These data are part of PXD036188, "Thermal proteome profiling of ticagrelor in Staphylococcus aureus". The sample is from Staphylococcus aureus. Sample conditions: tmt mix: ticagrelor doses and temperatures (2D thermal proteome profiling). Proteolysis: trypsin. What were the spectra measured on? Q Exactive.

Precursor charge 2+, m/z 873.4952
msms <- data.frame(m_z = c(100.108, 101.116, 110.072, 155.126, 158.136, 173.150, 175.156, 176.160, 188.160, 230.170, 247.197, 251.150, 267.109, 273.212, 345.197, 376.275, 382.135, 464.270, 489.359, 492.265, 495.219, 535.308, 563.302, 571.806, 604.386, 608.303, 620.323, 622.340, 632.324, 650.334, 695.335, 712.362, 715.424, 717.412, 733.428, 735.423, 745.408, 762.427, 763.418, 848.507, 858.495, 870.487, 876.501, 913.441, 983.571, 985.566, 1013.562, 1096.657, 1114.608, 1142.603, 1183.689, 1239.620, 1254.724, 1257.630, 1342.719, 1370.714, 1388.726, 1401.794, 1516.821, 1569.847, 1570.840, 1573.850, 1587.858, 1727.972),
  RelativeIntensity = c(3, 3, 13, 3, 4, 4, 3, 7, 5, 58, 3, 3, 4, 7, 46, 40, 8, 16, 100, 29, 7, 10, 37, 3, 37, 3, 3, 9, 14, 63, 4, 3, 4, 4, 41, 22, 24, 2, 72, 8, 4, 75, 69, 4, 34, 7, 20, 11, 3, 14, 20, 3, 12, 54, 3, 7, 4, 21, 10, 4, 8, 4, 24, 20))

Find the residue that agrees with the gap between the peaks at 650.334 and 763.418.
They sit 113.084 apart, and that matches leucine or isoleucine (L/I) (residue mass 113.084).

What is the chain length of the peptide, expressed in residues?
Length: 11 residues.

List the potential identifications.
[TMT6plex]-DFASLLHEDLK[TMT6plex] - 99%

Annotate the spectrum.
{"imm H": 110.072, "intact tag": 230.170, "int. LH": 251.150, "int. HE": 267.109, "b1": 345.197, "y1": 376.275, "int. HED": 382.135, "a2": 464.270, "y2": 489.359, "b2": 492.265, "int. LHED": 495.219, "a3": 535.308, "b3": 563.302, "b8 2+": 571.806, "y3": 604.386, "a4": 622.340, "b4-H2O": 632.324, "b4": 650.334, "y4-H2O": 715.424, "y4": 733.428, "a5": 735.423, "b5-H2O": 745.408, "b5": 763.418, "a6": 848.507, "b6-H2O": 858.495, "y5": 870.487, "b6": 876.501, "y6": 983.571, "a7": 985.566, "b7": 1013.562, "y7": 1096.657, "a8": 1114.608, "b8": 1142.603, "y8": 1183.689, "b9-H2O": 1239.620, "y9": 1254.724, "b9": 1257.630, "a10": 1342.719, "b10": 1370.714, "y10": 1401.794}

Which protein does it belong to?
Small ribosomal subunit protein uS3 (rpsC, P66552), residues 27 to 37.